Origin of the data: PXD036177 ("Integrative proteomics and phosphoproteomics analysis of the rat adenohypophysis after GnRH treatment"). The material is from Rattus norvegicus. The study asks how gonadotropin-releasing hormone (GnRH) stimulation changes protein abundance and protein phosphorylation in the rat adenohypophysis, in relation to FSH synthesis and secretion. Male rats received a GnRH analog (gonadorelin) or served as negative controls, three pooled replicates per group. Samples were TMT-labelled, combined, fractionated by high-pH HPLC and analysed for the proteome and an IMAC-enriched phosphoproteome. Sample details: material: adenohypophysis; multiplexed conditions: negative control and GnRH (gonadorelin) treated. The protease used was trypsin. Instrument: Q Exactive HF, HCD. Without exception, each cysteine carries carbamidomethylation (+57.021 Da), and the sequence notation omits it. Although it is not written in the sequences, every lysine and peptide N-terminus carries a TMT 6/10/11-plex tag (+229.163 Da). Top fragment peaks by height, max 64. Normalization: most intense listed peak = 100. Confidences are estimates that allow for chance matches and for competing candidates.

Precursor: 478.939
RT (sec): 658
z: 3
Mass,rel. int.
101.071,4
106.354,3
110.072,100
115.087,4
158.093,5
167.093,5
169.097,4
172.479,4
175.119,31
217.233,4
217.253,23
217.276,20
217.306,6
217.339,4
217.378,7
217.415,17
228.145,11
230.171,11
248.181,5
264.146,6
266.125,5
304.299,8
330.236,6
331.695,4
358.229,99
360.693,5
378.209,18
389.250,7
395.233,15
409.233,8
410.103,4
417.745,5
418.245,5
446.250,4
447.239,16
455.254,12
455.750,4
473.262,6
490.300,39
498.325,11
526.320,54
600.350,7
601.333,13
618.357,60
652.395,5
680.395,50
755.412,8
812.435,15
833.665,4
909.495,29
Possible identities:
* QPAPGHQTTLR | 99%
Modified residues: only the fixed ones
Elemental formula: C59[13C]4H104N19[15N]O18
Explained intensity: 76%
Backbone bonds with an ion: 8 of 10
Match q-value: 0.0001
Order not shown by the fragments: P2-A3, T9-L10
Peak assignments:
- y1, 175.119
- y3, 389.250
- y4, 490.300
- y5, 618.357
- y6, 755.412
- y6(2+), 378.209
- y7, 812.435
- y8, 909.495
- y8(2+), 455.254
- b1, 358.229
- b3, 526.320
- b5, 680.395
- b6(2+), 409.233
- b7(2+), 473.262
- y1-NH3, 158.093
- y5-H2O, 600.350
- y5-NH3, 601.333
- y8-H2O(2+), 446.250
- a1, 330.236
- a3, 498.325
- a5, 652.395
- int. PA, 169.097
- int. HQ, 266.125
- immonium Q, 101.071
- immonium H, 110.072
- whole tag, 230.171